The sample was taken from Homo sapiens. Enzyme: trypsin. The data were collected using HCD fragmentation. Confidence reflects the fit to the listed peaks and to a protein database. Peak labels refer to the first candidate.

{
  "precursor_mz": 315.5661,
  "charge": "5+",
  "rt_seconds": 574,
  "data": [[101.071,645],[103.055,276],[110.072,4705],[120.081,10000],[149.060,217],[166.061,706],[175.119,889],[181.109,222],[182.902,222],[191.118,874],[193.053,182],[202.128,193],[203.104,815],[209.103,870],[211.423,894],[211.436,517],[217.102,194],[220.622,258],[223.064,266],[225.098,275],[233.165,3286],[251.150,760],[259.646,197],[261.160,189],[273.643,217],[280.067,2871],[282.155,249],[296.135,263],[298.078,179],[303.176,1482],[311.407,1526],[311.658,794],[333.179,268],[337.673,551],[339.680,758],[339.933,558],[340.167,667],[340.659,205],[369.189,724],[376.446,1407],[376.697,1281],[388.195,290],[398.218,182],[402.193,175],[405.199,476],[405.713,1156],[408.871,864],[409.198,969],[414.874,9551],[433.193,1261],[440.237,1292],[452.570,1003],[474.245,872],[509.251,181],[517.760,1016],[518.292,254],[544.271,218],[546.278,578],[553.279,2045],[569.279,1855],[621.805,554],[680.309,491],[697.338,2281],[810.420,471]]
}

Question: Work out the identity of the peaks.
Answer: y1+ = 175.119, y2+ = 303.176, y3+ = 440.237, y3++ = 220.622, y4+ = 569.279, y5+ = 697.338, y6+ = 810.420, y6++ = 405.713, y7++ = 474.245, y8++ = 517.760, y9++ = 553.279, y9+++ = 369.189, y10++ = 621.805, y10+++ = 414.874, y11+++ = 452.570, y5-NH3+ = 680.309, y5-H2O++ = 340.167, y5-NH3++ = 340.659, y8-NH3++ = 509.251, y9-H2O++ = 544.271, a2+ = 191.118, internal-HA-CO = 181.109, internal-HA = 209.103, internal-SH = 225.098, internal-FI-CO = 233.165, internal-IH = 251.150, internal-FI = 261.160, internal-HAS = 296.135, internal-FIH = 398.218, internal-HASH = 433.193, imm Q = 101.071, imm H = 110.072, imm F = 120.081

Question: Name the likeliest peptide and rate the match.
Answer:
1. AFIHASHLQEHQR, very strong

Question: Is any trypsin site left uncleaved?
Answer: No missed sites.

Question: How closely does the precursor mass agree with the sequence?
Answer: Compared with the calculated m/z (315.5655), the error amounts to +2.0 ppm.